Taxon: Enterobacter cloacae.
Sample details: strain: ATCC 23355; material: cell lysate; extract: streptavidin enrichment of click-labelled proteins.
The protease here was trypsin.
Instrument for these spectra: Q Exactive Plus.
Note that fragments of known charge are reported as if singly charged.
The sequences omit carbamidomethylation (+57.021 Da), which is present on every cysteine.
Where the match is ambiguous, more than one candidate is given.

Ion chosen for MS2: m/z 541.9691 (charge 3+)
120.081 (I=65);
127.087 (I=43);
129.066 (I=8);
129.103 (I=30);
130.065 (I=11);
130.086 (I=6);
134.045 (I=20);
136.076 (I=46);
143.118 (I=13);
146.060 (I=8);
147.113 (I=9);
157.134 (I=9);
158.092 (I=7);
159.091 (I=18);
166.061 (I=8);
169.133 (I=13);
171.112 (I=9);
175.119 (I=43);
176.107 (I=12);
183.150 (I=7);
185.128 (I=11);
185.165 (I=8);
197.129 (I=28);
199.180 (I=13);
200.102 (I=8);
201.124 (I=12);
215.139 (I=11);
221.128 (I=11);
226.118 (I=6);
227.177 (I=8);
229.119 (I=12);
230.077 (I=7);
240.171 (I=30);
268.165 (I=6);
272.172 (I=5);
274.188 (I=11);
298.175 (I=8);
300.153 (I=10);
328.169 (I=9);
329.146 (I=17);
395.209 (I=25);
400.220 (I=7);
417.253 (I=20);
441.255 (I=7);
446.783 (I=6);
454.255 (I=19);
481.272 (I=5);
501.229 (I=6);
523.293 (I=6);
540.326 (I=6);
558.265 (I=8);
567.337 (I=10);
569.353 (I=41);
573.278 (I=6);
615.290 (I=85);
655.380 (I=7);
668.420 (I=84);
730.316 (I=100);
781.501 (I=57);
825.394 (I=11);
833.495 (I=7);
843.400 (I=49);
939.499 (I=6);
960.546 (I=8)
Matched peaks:
* 136.076 = Imm-Y
* 158.092 = y1-NH3
* 175.119 = y1
* 199.180 = internal IL-CO
* 201.124 = internal LD-CO
* 227.177 = internal IL
* 229.119 = internal LD
* 328.169 = internal PMV
* 395.209 = y3
* 441.255 = internal PMVL
* 540.326 = internal PMVLV
* 558.265 = y4
* 569.353 = b5
* 615.290 = y5
* 668.420 = b6
* 730.316 = y6
* 781.501 = b7
* 825.394 = y7-H2O
* 843.400 = y7
Rank 1: KPMVLVILDGYGYR
Estimated probability: 0.99
Runners-up: nothing close
Elemental formula: C76H122N18O19S
Explained intensity: 52%
Backbone bonds with an ion: 8 of 13
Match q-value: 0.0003
Neutral mass: 1622.885 Da
Stretches of unproven order: K1-L5, G12-Y13